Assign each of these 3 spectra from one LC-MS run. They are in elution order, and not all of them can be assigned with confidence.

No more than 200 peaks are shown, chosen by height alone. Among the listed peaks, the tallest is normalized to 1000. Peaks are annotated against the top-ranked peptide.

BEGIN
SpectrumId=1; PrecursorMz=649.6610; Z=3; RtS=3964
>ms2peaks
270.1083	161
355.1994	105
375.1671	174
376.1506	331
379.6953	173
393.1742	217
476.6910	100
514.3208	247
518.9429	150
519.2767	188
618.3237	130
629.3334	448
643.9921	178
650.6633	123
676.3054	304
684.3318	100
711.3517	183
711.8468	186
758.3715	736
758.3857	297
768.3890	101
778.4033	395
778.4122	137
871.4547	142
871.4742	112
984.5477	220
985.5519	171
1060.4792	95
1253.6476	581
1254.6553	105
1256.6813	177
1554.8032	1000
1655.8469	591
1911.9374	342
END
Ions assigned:
1554.8032,y14
1655.8469,y15
1253.6476,y11
629.3334,y5
376.1506,b3-NH3
676.3054,b6-H2O
758.3857,y6
984.5477,y8
393.1742,b3
643.9921,p-NH3^3
375.1671,b3-H2O
379.6953,y6^2
985.5519,y8 iso1
270.1083,internal PGD
871.4547,y7
618.3237,y11-H2O^2
1254.6553,y11 iso1
Peptide call: QYTPGFPGDLIEDGPK[Carbamidomethyl]R
Probability: 35%
Other candidates: none
Measured neutral mass: 1945.961 Da

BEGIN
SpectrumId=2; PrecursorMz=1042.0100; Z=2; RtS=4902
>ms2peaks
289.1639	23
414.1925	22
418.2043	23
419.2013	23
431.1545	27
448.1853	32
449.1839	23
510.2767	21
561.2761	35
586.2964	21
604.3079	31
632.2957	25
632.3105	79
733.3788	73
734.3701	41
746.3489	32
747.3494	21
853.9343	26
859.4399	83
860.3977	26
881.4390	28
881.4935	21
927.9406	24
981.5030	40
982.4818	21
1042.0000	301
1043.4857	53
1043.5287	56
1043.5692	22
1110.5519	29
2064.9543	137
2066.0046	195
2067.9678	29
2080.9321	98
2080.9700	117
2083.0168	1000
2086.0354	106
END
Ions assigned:
2083.0168,p
859.4399,b8
632.3105,b6
734.3701,y6
561.2761,b5
448.1853,b4
746.3489,b7
604.3079,a6
1110.5519,y9
881.4390,y7
431.1545,b4-NH3
853.9343,y15^2
747.3494,b7 iso1
982.4818,y8
Peptide call: FNDALANLNQTFTTLEN[Deamidated]R
Probability: 45%
Other candidates: FNDALANLNQ[Deamidated]TFTTLENR (35%); FNDALANLN[Deamidated]QTFTTLENR (5%)
Measured neutral mass: 2082.005 Da

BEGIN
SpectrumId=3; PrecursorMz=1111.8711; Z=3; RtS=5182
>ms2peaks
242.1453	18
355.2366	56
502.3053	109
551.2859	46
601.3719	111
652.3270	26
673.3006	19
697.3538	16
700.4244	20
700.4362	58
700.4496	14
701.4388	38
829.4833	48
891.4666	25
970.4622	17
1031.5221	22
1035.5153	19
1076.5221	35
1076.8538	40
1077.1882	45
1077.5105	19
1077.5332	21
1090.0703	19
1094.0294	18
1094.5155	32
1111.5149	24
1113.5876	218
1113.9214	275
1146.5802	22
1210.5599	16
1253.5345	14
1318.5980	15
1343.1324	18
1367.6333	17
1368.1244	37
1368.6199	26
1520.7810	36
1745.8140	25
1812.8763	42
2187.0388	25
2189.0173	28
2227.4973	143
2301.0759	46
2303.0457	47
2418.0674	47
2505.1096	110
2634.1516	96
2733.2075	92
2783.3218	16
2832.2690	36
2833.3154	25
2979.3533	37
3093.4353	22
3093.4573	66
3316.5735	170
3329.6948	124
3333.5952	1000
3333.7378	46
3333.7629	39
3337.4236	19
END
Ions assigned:
3333.5952,p
601.3719,b5
2505.1096,y22
502.3053,b4
2634.1516,y23
2733.2075,y24
700.4362,b6
355.2366,b3
829.4833,b7
2303.0457,y20
2418.0674,y21
551.2859,y5
1812.8763,y16
701.4388,b6 iso1
2979.3533,y26
1520.7810,y14
2832.2690,y25
1094.5155,y19^2
652.3270,y6
1146.5802,b10
1031.5221,b9
242.1453,b2
2783.3218,b24
Peptide call: [Carbamidomethyl]-IALFVVESDDPDYYEKPFNPDGITPGSYK
Probability: 40%
Other candidates: none
Measured neutral mass: 3332.591 Da

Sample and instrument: Proteins extracted in SDT buffer at 95°C, FASP digestion with trypsin, peptides extracted with formic acid/acetonitrile into PEG-preloaded vials; nanoLC (RSLC, 2-column, 108 min) DDA on timsTOF HT. enzyme=trypsin. The spectra were recorded on timsTOF HT.